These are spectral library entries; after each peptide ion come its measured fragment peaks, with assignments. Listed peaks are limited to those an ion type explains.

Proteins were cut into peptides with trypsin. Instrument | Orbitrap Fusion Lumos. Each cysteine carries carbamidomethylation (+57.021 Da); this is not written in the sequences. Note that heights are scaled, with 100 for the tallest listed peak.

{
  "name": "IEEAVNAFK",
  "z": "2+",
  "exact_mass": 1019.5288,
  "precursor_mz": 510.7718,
  "peaks": {"102.055": [7, "Imm-E"], "120.081": [3, "Imm-F"], "129.102": [3, "y1-H2O+"], "130.086": [2, "y1-NH3+"], "147.113": [6, "y1+"], "158.093": [1, "int. NA-CO"], "186.087": [2, "int. NA"], "201.087": [2, "int. EA"], "214.119": [2, "int. VN"], "215.139": [69, "a2+"], "231.096": [1, "int. EE-CO"], "241.082": [2, "int. EE-H2O"], "243.134": [41, "b2+"], "259.094": [5, "int. EE"], "285.156": [7, "int. AVN"], "294.181": [13, "y2+"], "300.157": [1, "int. EAV"], "312.119": [3, "int. EEA-H2O"], "330.129": [3, "int. EEA"], "333.155": [4, "int. NAF"], "356.193": [5, "int. AVNA"], "365.219": [13, "y3+"], "372.175": [7, "b3+"], "414.198": [3, "int. EAVN"], "443.213": [2, "b4+"], "462.238": [7, "y4-NH3+"], "479.261": [28, "y4+"], "578.330": [18, "y5+"], "649.367": [34, "y6+"], "760.395": [15, "y7-H2O+"], "778.409": [100, "y7+"], "889.438": [15, "y8-H2O+"], "907.451": [66, "y8+"]}
}
Reliability: 99%

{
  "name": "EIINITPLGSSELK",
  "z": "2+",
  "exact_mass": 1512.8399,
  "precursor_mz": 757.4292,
  "peaks": {"102.055": [2, "a1+"], "129.102": [5, "y1-H2O+"], "130.086": [2, "y1-NH3+"], "147.113": [5, "y1+"], "171.113": [2, "int. LG"], "183.149": [2, "int. PL-CO"], "199.107": [2, "int. TP"], "199.180": [2, "int. II-CO"], "200.139": [9, "int. IN-CO"], "211.144": [2, "int. PL"], "215.139": [53, "a2+"], "225.123": [6, "b2-H2O+"], "227.175": [1, "int. II"], "228.134": [29, "int. IN"], "243.133": [34, "b2+"], "260.197": [6, "y2+"], "268.165": [2, "int. PLG"], "329.183": [5, "int. NIT"], "338.207": [9, "b3-H2O+"], "341.218": [8, "int. IIN"], "355.198": [3, "int. PLGS"], "356.217": [7, "b3+"], "369.212": [2, "int. TPLG"], "452.250": [4, "b4-H2O+"], "453.233": [5, "b4-NH3+"], "470.260": [13, "b4+"], "476.271": [7, "y4+"], "555.353": [2, "a5+"], "563.300": [6, "y5+"], "565.331": [5, "b5-H2O+"], "571.270": [7, "int. PLGSSE"], "583.348": [4, "b5+"], "602.311": [2, "y6-H2O+"], "620.324": [21, "y6+"], "733.406": [6, "y7+"], "812.448": [7, "y8-H2O+"], "830.460": [100, "y8+"], "913.498": [6, "y9-H2O+"], "931.508": [69, "y9+"], "1026.577": [1, "y10-H2O+"], "1044.591": [18, "y10+"], "1141.611": [5, "y11-NH3+"], "1158.635": [30, "y11+"], "1271.711": [10, "y12+"]}
}
Reliability: 99%

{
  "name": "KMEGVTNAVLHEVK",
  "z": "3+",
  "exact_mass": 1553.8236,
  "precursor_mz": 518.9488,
  "peaks": {"104.053": [3, "Imm-M"], "110.071": [17, "Imm-H"], "129.102": [52, "y1-H2O+"], "130.086": [12, "y1-NH3+"], "147.113": [20, "y1+"], "187.071": [4, "int. EG"], "198.087": [5, "int. TN-H2O"], "216.098": [8, "int. TN"], "233.096": [4, "int. ME-CO"], "246.181": [15, "y2+"], "251.149": [10, "int. LH"], "261.090": [6, "int. ME"], "267.108": [19, "int. HE"], "318.112": [10, "int. MEG"], "357.213": [13, "y3-H2O+"], "375.224": [15, "y3+"], "380.193": [29, "int. LHE"], "389.184": [13, "b3+"], "416.207": [21, "b8++"], "446.206": [7, "b4+"], "479.260": [23, "int. VLHE"], "512.281": [69, "y4+"], "528.249": [6, "b5-NH3+"], "545.275": [35, "b5+"], "583.833": [4, "y11++"], "625.365": [100, "y5+"], "628.308": [23, "b6-H2O+"], "724.435": [49, "y6+"], "743.340": [16, "b7-NH3+"], "760.366": [37, "b7+"], "803.410": [4, "a8+"], "814.376": [15, "b8-NH3+"], "831.403": [58, "b8+"], "909.514": [14, "y8+"], "913.442": [5, "b9-NH3+"], "930.474": [10, "b9+"], "1010.563": [29, "y9+"], "1043.551": [11, "b10+"], "1166.654": [4, "y11+"], "1180.613": [8, "b11+"], "1291.635": [16, "b12-H2O+"], "1309.662": [9, "b12+"]}
}
Reliability: 99%

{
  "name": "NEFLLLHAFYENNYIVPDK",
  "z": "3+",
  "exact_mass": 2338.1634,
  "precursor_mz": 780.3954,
  "peaks": {"102.055": [9, "Imm-E"], "110.071": [8, "Imm-H"], "120.081": [17, "Imm-F"], "129.102": [6, "y1-H2O+"], "130.086": [3, "y1-NH3+"], "136.076": [24, "Imm-Y"], "147.113": [12, "y1+"], "185.092": [2, "int. PD-CO"], "197.128": [2, "int. VP"], "209.103": [4, "int. HA"], "213.087": [7, "int. PD"], "216.098": [25, "a2+"], "226.082": [14, "b2-H2O+"], "227.064": [2, "b2-NH3+"], "229.093": [3, "int. NN"], "233.163": [4, "int. FL-CO"], "244.092": [26, "b2+"], "251.150": [4, "int. LH"], "261.159": [7, "int. FL"], "262.138": [15, "y2+"], "278.113": [2, "int. NY"], "293.113": [2, "int. YE"], "322.186": [3, "int. LHA"], "341.181": [7, "y3-H2O+"], "359.192": [100, "y3+"], "364.233": [4, "int. LLH"], "374.132": [5, "b3-NH3+"], "374.244": [3, "int. FLL"], "391.157": [24, "b3+"], "435.270": [2, "int. LLHA"], "440.251": [3, "y4-H2O+"], "458.262": [21, "y4+"], "469.252": [2, "int. LHAF"], "477.314": [2, "int. LLLH"], "487.218": [3, "b4-NH3+"], "504.241": [6, "b4+"], "521.198": [3, "int. YENN"], "571.342": [8, "y5+"], "617.336": [2, "b5+"], "734.413": [6, "y6+"], "805.374": [2, "y13++"], "848.438": [3, "y7+"], "867.455": [2, "b7+"], "938.503": [7, "b8+"], "962.482": [5, "y8+"], "1085.581": [4, "b9+"], "1091.520": [4, "y9+"], "1248.610": [5, "b10+"], "1254.591": [2, "y10+"], "1377.660": [9, "b11+"], "1401.643": [2, "y11+"], "1472.682": [5, "y12+"], "1491.746": [1, "b12+"], "1605.747": [2, "b13+"]}
}
Reliability: 99%